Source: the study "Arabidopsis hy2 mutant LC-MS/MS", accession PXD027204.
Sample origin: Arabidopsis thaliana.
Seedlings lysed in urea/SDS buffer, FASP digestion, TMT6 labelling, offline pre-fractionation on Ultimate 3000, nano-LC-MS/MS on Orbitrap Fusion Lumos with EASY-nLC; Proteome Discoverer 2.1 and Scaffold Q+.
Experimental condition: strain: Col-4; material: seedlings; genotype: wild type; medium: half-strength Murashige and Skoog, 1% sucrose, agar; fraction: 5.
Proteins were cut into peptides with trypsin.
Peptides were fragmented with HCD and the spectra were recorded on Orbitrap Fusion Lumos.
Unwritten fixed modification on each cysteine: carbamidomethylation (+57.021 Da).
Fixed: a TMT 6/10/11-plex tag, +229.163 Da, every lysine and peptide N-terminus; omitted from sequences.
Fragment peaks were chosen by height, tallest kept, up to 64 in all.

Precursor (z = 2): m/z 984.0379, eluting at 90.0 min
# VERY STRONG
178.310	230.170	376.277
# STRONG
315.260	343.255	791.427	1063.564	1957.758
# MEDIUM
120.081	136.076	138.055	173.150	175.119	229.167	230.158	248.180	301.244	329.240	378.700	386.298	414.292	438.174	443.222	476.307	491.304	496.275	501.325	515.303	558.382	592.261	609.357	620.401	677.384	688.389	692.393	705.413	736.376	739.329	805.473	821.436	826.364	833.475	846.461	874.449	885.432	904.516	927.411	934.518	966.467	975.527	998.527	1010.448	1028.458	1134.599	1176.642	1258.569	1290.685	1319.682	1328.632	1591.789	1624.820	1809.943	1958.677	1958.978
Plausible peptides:
1) IASFGQTEINWDK [99%]
PTMs: only the fixed ones | Formula: C84[13C]8H141N19[15N]2O26 | Calculated monoisotopic mass: 1966.0566 Da | Share of listed intensity explained: 54% | Backbone bonds with an ion: 12 of 12
Fragment matches: y(1) = 376.277, y(2) = 491.304, y(3) = 677.384, y(4) = 791.427, y(5) = 904.516, y(7) = 1134.599, y(9) = 1319.682, y(12) = 1624.820, b(1) = 343.255, b(2) = 414.292, b(3) = 501.325, b(5) = 705.413, b(6) = 833.475, b(7) = 934.518, b(8) = 1063.564, b(9) = 1176.642, b(10) = 1290.685, b(12) = 1591.789, a(1) = 315.260, a(2) = 386.298, a(6) = 805.473, prec-NH3++ = 975.527, immonium F = 120.081, cleaved tag = 230.170
Probable second peptide in the scan: HEIM[Oxidation]EIQSNYESQFTEYANAAAR/3 at m/z 983.13, with y(1) = 175.119, b(2) = 496.275, b(3) = 609.357, y(7) = 736.376, b(5) = 885.432, y(9) = 966.467, y(12) = 1328.632